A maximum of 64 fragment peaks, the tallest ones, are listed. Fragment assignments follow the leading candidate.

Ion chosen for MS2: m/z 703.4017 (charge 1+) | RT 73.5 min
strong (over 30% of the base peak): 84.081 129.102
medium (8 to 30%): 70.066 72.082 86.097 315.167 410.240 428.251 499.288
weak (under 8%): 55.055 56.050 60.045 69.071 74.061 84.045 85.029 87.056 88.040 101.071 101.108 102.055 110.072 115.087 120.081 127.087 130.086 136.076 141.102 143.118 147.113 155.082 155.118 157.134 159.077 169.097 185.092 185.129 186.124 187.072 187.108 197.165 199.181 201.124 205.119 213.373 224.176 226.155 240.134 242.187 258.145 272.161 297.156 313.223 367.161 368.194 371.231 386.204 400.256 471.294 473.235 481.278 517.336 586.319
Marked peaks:
205.119 y2+ +SV
517.336 y5+ +KIA
187.072 b2+ +GE
315.167 b3+ +K
428.251 b4+ +I
499.288 b5+ +A
586.319 b6+ +S
187.108 y2-H2O+
258.145 y3-H2O+
371.231 y4-H2O+
410.240 b4-H2O+
481.278 b5-H2O+
159.077 a2+
400.256 a4+
471.294 a5+
272.161 int(IAS)
313.223 int(KIA)
60.045 immonium S
72.082 immonium V
84.045 immonium E-H2O
84.081 immonium K-NH3
86.097 immonium L/I
101.108 immonium K
102.055 immonium E
Best candidate: GEKIASV (prob. 80%)
Precursor neutral mass: 702.394 Da

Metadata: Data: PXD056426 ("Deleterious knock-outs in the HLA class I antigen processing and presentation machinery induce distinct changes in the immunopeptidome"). Sample from Homo sapiens. Sample details: strain: HAP1; material: cultured cells; extract: HLA class I immunopeptides (W6/32 immunoprecipitation). The peptides were analyzed without enzymatic digestion. Acquired on Q Exactive HF with HCD.